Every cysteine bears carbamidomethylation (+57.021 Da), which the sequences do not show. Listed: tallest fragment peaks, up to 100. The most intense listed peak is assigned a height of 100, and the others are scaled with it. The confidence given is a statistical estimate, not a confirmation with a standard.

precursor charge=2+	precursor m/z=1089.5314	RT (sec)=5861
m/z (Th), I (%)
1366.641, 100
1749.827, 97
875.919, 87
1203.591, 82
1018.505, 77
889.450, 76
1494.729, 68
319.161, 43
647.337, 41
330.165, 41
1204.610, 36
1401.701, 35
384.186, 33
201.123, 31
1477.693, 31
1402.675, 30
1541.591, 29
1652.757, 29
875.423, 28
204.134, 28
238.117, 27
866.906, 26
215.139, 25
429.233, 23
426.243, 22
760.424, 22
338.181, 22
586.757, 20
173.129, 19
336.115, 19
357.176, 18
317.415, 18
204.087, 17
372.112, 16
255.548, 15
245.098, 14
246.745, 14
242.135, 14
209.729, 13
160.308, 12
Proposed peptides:
  VTLDPSAQYNAEELNTLDGK, probability 0.99
Mods: none
Calculated monoisotopic mass: 2177.0488 Da
Precursor error: -0.3 ppm
Matched intensity: 67%
Bond coverage: 12 of 19
Protein match: TRAPPC13 (MEDL_60734, A0A8S3V590)
Location: 214-233
Protein's organism: Mytilus edulis
Order not shown by the fragments: V1-T2, L3-D4, S6-A7, N10-A11, N15-L17, G19-K20
Matched peaks: 173.129 [a2], 201.123 [b2], 204.134 [y2], 215.139 [int TL], 319.161 [y3], 330.165 [int TLD], 357.176 [int ELN], 384.186 [int PSAQ], 429.233 [b4], 647.337 [y6], 760.424 [y7], 866.906 [y16-NH3++], 875.423 [y16++], 889.450 [y8], 1018.505 [y9], 1203.591 [y11], 1366.641 [y12], 1477.693 [y13-NH3], 1494.729 [y13], 1652.757 [y15], 1749.827 [y16]

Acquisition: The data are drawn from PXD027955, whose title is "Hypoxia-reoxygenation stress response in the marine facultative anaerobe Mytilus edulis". Biological source: Mytilus edulis. Sample details: material: digestive gland mitochondria; extract: phosphoprotein enrichment; treatment: hypoxia-reoxygenation (10 min anoxia, 15 min reoxygenation). Digestion was done with trypsin. The instrument in this experiment was Q Exactive.